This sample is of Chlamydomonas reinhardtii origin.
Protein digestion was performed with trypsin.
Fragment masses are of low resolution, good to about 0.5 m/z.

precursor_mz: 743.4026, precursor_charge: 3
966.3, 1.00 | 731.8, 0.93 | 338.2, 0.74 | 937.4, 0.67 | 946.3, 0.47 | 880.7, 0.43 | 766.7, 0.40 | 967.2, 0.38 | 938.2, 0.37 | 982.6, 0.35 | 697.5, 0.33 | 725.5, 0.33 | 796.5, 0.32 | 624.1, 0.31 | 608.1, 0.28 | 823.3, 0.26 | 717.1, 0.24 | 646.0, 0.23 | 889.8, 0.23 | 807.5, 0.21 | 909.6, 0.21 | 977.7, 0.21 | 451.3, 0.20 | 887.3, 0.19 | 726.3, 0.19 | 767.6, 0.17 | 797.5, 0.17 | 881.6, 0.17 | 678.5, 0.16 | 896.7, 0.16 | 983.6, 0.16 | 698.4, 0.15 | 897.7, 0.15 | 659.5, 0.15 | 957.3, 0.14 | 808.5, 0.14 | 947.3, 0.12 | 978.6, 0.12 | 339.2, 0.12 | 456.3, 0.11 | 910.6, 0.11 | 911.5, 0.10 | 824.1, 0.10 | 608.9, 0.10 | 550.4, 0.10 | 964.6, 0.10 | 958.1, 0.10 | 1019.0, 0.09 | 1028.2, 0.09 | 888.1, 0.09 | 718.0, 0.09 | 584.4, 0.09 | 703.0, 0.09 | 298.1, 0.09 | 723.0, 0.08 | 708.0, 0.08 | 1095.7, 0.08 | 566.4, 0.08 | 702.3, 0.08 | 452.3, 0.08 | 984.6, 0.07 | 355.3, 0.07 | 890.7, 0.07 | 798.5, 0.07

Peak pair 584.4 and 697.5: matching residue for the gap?
The spacing of 113.1 matches leucine or isoleucine (L/I), whose residue mass is 113.1.

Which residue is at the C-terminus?
Residue: arginine (R).

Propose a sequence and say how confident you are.
[Acetyl]-AALGTQLVDAPTAGLEQVLYR (0.99)

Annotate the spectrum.
338.2 y2, 451.3 y3, 550.4 y4, 678.5 y5, 807.5 y6, 977.7 y8, 624.1 y11^2, 659.5 y12^2, 717.1 y13^2, 766.7 y14^2, 823.3 y15^2, 887.3 y16^2, 966.3 y18^2, 298.1 b3, 355.3 b4, 456.3 b5, 584.4 b6, 697.5 b7, 796.5 b8, 982.6 b10, 889.8 b18^2, 946.3 b19^2, 964.6 b10-H2O, 646.0 b14-H2O^2, 702.3 b15-H2O^2, 880.7 b18-H2O^2, 937.4 y17^2 or b19-H2O^2, 452.3 y3 13C, 698.4 b7 13C, 797.5 b8 13C, 808.5 y6 13C, 978.6 y8 13C, 983.6 b10 13C